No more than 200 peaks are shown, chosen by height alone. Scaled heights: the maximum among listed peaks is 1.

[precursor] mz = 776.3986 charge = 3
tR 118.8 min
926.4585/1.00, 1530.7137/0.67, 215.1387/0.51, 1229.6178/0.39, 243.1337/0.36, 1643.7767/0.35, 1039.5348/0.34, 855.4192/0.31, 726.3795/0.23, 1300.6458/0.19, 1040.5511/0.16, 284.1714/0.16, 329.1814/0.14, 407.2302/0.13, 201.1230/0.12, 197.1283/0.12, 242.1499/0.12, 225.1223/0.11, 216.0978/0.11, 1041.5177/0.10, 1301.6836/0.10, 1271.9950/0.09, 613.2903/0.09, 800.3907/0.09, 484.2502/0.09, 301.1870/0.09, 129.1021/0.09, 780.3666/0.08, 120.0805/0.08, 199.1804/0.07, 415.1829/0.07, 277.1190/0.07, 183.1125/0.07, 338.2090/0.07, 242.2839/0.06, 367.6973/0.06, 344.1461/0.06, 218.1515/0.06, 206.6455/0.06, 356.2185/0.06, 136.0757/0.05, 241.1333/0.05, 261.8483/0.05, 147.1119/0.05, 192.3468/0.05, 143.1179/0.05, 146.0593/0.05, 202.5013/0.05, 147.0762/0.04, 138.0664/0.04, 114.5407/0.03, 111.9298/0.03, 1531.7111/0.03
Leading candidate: ELLSAGIIDDAW[Trp->Kynurenin]LAEIEAEHK (fairly confident)
Modifications: oxidation to kynurenine on W12
Share of listed intensity explained: 75%
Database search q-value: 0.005
Precursor neutral mass: 2326.174 Da
Stretches of unproven order: E1-L2, S4-I7, A18-E19
Annotation:
  129.10 y1-18
  147.11 y1
  183.11 int. LS-18
  201.12 int. LS
  215.14 a2
  216.10 int. SAG
  225.12 b2-18
  242.15 int. AGI
  243.13 b2
  284.17 y2
  329.18 int. LSAG
  338.21 b3-18
  344.15 int. IDD
  356.22 b3
  415.18 int. IDDA
  484.25 y4
  613.29 y5
  726.38 y6
  855.42 y7
  926.46 y8
  1039.53 y9
  1229.62 y10
  1300.65 y11
  1530.71 y13
  1531.71 y13 13C
  1643.78 y14

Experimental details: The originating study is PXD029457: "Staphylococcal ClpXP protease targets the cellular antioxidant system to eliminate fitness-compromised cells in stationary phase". The origin of the sample is Staphylococcus aureus. The digestion used trypsin. Instrument of acquisition: Orbitrap Fusion Lumos.